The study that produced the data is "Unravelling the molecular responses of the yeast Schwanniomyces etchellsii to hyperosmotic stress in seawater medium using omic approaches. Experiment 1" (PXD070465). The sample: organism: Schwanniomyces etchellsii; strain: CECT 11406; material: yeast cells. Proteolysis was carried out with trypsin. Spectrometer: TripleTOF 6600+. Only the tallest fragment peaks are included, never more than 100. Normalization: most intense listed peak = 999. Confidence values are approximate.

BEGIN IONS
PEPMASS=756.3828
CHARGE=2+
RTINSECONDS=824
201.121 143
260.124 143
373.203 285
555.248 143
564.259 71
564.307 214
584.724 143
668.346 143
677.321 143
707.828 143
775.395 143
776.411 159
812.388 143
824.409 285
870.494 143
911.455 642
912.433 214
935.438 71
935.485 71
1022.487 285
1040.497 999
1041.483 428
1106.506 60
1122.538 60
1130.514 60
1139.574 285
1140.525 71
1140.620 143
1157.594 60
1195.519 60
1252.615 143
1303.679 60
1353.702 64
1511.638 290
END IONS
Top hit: ASTLVESPYSTTQK, 0.99
Matched intensity: 52%; Backbone bonds with an ion: 7 of 13; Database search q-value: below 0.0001; Observed mass: 1510.751 Da; Stretches of unproven order: A1-S2, P8-Y9, S10-K14
Assignments: 260.124: b3 | 373.203: b4 | 564.307: y5 | 668.346: y12-H2O++ | 824.409: y7 | 911.455: y8 | 1022.487: y9-H2O | 1040.497: y9 | 1122.538: y10-NH3 | 1139.574: y10 | 1353.702: y12